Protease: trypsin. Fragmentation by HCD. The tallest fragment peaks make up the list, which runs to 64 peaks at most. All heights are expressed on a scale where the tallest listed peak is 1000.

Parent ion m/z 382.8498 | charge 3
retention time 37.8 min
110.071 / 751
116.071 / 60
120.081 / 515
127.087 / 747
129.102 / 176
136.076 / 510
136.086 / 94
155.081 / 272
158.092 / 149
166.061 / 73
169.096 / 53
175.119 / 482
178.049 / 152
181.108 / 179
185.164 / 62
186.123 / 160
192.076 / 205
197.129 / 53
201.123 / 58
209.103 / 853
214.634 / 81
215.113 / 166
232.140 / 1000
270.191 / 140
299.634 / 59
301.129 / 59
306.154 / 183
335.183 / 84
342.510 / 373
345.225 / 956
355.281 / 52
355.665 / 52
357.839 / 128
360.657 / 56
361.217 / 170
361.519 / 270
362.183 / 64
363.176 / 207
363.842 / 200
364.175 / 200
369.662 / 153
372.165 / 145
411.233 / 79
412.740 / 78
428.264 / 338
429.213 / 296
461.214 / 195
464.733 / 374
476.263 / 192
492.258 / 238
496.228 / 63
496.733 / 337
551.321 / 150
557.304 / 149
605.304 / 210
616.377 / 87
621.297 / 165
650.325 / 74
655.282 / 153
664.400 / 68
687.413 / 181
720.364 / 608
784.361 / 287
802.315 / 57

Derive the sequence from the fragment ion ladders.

Precursor record: m/z 382.8498 | charge 3+ | neutral mass 1145.528 Da.

y series read C-terminus first; origin at water plus a proton (19.018):
y1 175.119: +156.101 = R
y2 232.140: +57.021 = G
y3 345.225: +113.085 = L/I
y4 492.258: +147.033 = M(+15.99)
y5 621.297: +129.039 = E
y6 784.361: +163.064 = Y
Going from the last y ion to the whole peptide (MH+): 362.17 = unidentified residues

b ladder, read from the N-terminal end, beginning with a proton (1.007):
b2 155.081: +154.074 = a mass that would fit G + P
b4 363.176: +208.095 = a mass that would fit A + H
b6 655.282: +292.106 = a mass that would fit E + Y
b7 802.315: +147.033 = M(+15.99)
MH+ less water exceeds the last b ion by 326.21, corresponding to unidentified residues

What the steps support is {154.074}{208.095}YEM[Oxidation]LGR; they leave the rest open. L is written for L/I.

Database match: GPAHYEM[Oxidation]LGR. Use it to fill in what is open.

GP weighs 154.074, for the gap of 154.074.
AH weighs 208.096, for the gap of 208.095.
Total: 1145.529 Da calculated, 1145.528 Da from the precursor.

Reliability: 99%
Ions assigned: 175.119 is y(1); 232.140 is y(2); 345.225 is y(3); 492.258 is y(4); 621.297 is y(5); 784.361 is y(6); 461.214 is y(7)(2+); 496.733 is y(8)(2+); 363.842 is y(9)(3+); 155.081 is b(2); 363.176 is b(4); 655.282 is b(6); 802.315 is b(7); 158.092 is y(1)-NH3; 215.113 is y(2)-NH3; 428.264 is y(4)-CH4SO; 557.304 is y(5)-CH4SO; 720.364 is y(6)-CH4SO; 429.213 is y(7)-CH4SO(2+); 464.733 is y(8)-CH4SO(2+); 127.087 is a(2); 335.183 is a(4); 361.519 is precursor-CH4SO(3+); 169.096 is int PA; 181.108 is int AH-CO; 209.103 is int AH; 301.129 is int HY; 306.154 is int PAH; 372.165 is int AHY; 110.071 is imm(H); 136.076 is imm(Y); 364.175 is y(9)(3+) iso1